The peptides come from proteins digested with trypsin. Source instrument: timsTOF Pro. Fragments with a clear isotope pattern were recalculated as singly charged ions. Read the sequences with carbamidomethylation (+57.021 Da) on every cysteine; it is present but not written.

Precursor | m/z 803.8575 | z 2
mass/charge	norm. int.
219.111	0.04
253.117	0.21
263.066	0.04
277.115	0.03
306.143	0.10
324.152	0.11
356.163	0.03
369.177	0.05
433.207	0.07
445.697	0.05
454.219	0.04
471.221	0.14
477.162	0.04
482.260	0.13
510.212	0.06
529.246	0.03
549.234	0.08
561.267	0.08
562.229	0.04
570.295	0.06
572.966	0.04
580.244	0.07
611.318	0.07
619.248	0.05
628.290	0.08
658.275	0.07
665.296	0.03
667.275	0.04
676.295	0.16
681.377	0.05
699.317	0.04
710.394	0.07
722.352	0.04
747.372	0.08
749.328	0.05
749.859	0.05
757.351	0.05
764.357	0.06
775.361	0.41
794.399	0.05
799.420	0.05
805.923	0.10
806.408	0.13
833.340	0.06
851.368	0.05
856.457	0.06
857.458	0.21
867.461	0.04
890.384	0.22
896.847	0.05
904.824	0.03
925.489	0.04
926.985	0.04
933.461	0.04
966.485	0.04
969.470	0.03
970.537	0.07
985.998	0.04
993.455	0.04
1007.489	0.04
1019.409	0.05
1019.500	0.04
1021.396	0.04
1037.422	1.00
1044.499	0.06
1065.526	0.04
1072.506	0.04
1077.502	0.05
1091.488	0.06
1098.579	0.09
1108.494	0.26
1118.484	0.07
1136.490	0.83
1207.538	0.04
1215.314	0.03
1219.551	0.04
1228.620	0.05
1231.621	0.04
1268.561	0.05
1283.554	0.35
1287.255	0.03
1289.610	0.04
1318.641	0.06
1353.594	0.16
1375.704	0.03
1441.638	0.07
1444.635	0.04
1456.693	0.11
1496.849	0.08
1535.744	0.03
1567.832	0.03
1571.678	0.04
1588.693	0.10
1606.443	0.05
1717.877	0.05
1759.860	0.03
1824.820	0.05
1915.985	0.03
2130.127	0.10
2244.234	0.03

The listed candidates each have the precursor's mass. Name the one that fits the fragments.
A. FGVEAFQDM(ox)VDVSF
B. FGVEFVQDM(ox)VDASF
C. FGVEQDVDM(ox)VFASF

Which one? C, FGVEQDVDM(ox)VFASF.

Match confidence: 99%
Labelled peaks: [(219.111, "internal-FA"), (253.117, "y2"), (306.143, "y3-H2O"), (324.152, "y3"), (433.207, "b4"), (471.221, "y4"), (477.162, "internal-DVDM(ox)"), (561.267, "b5"), (570.295, "y5"), (658.275, "b6-H2O"), (676.295, "b6"), (699.317, "y6-H2O"), (757.351, "b7-H2O"), (775.361, "b7"), (890.384, "b8"), (1019.409, "b9-H2O"), (1037.422, "b9"), (1108.494, "a10"), (1118.484, "b10-H2O"), (1136.490, "b10"), (1219.551, "b11-CH4SO"), (1283.554, "b11"), (1441.638, "b13")]